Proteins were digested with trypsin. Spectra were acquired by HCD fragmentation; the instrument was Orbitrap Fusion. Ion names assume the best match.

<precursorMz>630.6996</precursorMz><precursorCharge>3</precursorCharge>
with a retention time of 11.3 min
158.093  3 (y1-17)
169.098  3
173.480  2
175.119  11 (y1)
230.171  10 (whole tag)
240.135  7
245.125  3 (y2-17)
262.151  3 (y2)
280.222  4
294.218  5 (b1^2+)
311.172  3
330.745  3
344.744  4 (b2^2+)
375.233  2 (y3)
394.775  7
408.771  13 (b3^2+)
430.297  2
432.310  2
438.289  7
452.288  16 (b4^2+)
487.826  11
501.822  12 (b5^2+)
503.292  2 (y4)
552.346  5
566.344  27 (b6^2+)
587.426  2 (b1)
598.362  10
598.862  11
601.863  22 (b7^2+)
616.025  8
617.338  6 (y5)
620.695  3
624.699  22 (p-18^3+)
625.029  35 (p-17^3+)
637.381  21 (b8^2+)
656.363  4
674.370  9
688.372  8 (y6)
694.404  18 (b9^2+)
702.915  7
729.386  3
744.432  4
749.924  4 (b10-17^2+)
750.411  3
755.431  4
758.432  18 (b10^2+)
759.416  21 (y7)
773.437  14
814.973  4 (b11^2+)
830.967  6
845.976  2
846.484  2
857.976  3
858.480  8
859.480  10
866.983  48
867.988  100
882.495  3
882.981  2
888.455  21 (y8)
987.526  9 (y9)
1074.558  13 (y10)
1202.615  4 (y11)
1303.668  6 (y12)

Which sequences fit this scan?
#1 (+229.16)-K(+229.16)TQSVEAANQLSR - 99%

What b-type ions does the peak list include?
b1, b2, b3, b4, b5, b6, b7, b8, b9, b10 and b11.

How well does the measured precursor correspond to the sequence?
Since the calculated m/z is 630.6985, the error works out to +1.8 ppm.

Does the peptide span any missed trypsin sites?
1 left uncut: after K1.